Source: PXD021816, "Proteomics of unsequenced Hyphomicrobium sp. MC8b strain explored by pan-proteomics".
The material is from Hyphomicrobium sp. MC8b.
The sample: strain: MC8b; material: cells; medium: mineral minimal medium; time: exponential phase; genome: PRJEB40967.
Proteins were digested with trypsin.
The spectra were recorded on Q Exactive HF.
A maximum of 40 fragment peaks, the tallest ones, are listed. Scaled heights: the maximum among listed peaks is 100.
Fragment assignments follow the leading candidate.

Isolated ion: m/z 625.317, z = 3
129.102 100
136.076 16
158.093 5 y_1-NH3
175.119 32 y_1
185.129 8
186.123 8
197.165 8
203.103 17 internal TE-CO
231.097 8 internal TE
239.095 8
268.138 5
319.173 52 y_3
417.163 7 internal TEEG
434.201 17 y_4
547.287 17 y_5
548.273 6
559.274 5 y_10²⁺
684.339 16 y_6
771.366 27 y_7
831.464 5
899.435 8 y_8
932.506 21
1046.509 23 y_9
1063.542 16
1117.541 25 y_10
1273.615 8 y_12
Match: KITEEGVAFQSHIDGSR (confidence 0.50); alternatively KITEEGVAFQSHLDGSR (confidence 0.50)
Measured neutral mass: 1872.929 Da